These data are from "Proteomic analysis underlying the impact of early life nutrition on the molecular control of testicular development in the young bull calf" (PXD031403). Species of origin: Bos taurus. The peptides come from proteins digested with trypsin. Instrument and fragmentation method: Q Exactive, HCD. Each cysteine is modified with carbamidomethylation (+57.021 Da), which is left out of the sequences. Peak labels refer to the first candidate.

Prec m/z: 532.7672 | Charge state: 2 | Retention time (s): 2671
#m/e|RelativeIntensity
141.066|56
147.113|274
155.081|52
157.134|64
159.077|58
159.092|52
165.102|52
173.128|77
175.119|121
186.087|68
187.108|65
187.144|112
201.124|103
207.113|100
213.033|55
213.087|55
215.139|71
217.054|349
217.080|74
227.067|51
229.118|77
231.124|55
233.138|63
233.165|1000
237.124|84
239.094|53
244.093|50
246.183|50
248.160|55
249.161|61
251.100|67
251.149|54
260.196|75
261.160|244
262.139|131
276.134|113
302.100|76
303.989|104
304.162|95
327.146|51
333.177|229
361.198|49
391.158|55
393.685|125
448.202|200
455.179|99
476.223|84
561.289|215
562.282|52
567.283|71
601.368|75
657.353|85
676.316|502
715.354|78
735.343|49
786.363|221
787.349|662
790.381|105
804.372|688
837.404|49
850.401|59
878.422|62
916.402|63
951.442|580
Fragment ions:
147.11 y1
201.12 int. DL-CO
229.12 int. DL
233.17 a2
244.09 int. QD
261.16 b2
262.14 y2
276.13 int. FQ
302.10 int. DAD
333.18 y3
391.16 int. FQD
393.69 y7-H2O++
448.20 y4
476.22 y8++
561.29 y5
676.32 y6
786.36 b7-NH3
787.35 y7-NH3
804.37 y7
951.44 y8
Plausible peptides:
  IFQDLDADK (confidence 99%)
Modifications: none | Elemental formula: C47H73N11O17 | Theoretical neutral mass: 1063.5186 Da | Intensity explained: 63% | Bonds covered: 8 of 8 | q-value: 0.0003 | Protein match: Protein S100-A12 (S100A12, P79105) | Protein positions: 57-65 | Measured neutral mass: 1063.520 Da | Residues whose order the peaks leave open: none